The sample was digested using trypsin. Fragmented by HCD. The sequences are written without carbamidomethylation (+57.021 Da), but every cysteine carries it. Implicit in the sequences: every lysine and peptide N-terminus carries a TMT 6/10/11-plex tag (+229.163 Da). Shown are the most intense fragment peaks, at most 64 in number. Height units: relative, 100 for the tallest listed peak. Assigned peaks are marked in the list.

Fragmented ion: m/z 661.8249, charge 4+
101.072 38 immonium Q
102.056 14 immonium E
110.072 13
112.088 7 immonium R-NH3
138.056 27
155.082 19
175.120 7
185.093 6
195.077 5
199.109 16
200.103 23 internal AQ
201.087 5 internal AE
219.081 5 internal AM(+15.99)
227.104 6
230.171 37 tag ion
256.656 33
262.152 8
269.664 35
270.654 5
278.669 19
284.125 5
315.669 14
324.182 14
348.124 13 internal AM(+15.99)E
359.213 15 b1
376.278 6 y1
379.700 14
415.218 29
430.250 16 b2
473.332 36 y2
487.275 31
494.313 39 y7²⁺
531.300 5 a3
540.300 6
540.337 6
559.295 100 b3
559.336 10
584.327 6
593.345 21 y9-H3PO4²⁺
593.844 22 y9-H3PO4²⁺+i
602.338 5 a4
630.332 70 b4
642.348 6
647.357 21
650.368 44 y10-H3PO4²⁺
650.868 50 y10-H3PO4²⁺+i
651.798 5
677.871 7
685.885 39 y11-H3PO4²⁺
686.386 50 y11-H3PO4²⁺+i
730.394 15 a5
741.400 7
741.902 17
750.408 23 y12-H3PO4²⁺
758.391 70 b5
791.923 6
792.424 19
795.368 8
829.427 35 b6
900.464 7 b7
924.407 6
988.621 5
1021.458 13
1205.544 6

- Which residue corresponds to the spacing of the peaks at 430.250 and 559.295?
  They sit 129.045 apart, and that matches glutamate (E) (residue mass 129.043).

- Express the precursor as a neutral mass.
  Applying (m/z − 1.00728) × 4 yields 2643.270 Da.

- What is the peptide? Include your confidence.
  EAEAQAAM(+15.99)EANS(+79.97)EGSLTRPK [probable]

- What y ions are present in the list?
  y1, y2 and y7.

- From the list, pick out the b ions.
  b1, b2, b3, b4, b5, b6 and b7.

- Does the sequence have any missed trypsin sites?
  No, none.

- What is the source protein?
  Complexin-1 (Cplx1, P63040), residues 79 to 98.